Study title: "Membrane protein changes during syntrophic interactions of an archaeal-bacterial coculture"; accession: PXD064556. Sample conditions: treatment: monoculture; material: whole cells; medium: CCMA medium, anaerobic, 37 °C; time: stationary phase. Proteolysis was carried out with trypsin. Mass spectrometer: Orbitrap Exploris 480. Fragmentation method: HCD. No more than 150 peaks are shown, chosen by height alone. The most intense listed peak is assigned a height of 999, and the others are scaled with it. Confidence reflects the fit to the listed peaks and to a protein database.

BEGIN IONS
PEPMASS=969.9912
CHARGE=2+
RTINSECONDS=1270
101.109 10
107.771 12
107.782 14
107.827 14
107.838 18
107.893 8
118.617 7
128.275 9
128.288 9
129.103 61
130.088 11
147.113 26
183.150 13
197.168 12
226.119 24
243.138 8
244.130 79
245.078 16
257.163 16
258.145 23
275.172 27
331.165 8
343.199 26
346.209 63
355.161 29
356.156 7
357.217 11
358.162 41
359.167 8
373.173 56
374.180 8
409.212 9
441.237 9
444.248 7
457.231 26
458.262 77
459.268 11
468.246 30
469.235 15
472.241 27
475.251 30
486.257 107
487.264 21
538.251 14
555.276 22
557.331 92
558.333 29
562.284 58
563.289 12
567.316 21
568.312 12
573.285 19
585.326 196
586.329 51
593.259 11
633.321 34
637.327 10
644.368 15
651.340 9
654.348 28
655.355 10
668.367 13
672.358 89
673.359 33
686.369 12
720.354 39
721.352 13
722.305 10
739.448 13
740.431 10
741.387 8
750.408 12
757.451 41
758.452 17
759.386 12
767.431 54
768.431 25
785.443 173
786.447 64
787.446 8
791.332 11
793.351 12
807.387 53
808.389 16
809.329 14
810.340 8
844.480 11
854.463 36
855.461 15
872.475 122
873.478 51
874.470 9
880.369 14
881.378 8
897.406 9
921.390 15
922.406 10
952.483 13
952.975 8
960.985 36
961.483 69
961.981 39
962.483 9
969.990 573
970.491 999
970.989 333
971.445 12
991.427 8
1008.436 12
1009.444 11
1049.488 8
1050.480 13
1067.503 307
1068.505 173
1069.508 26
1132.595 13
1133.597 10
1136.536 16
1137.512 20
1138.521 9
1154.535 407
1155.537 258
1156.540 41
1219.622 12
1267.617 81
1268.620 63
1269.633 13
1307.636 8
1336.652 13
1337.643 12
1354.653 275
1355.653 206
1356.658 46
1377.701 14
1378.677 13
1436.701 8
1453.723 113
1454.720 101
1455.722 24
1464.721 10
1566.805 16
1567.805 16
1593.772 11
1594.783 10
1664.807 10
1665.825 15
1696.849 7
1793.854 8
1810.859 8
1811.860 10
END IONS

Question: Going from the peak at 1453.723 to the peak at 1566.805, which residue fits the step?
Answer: They sit 113.082 apart, and that matches leucine or isoleucine (L/I) (residue mass 113.084).

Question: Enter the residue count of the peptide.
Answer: The peptide has 18 residues.

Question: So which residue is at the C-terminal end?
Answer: The residue is lysine (K).

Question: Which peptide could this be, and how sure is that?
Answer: KDEIVSISPYSSASEAQK 0.99

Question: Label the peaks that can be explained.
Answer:
101.109: a1
129.103: y1-H2O
130.088: y1-NH3
147.113: y1
226.119: b2-H2O
244.130: b2
245.078: internal-DE
257.163: y2-H2O
258.145: y2-NH3
275.172: y2
346.209: y3
355.161: b3-H2O
358.162: internal-DEI
359.167: internal-DEI 13C
373.173: b3
457.231: internal-DEIV
458.262: a4
459.268: a4 13C
468.246: b4-H2O
469.235: b4-NH3
475.251: y4
486.257: b4
487.264: b4 13C
557.331: a5
558.333: a5 13C
562.284: y5
563.289: y5 13C
567.316: b5-H2O
585.326: b5
586.329: b5 13C
593.259: internal-PYSSAS
633.321: y6
654.348: b6-H2O
655.355: b6-H2O 13C
672.358: b6
673.359: b6 13C
720.354: y7
721.352: y7 13C
757.451: a7
758.452: a7 13C
767.431: b7-H2O
768.431: b7-H2O 13C
785.443: b7
786.447: b7 13C
787.446: b7 13C2
807.387: y8
808.389: y8 13C
844.480: a8
854.463: b8-H2O
855.461: b8-H2O 13C
872.475: b8
873.478: b8 13C
960.985: parent-H2O 2+
961.483: parent-NH3 2+
961.981: parent-NH3 2+ 13C
962.483: parent-NH3 2+ 13C2
969.990: parent 2+
970.491: parent 2+ 13C
970.989: parent 2+ 13C2
1049.488: y10-H2O
1050.480: y10-NH3
1067.503: y10
1068.505: y10 13C
1069.508: y10 13C2
1132.595: b10
1133.597: b10 13C
1137.512: y11-NH3
1138.521: y11-NH3 13C
1154.535: y11
1155.537: y11 13C
1156.540: y11 13C2
1219.622: b11
1267.617: y12
1268.620: y12 13C
1269.633: y12 13C2
1336.652: y13-H2O
1354.653: y13
1355.653: y13 13C
1356.658: y13 13C2
1377.701: b13
1436.701: y14-NH3
1453.723: y14
1454.720: y14 13C
1455.722: y14 13C2
1464.721: b14
1566.805: y15
1567.805: y15 13C
1593.772: b15
1594.783: b15 13C
1664.807: b16
1793.854: y17-NH3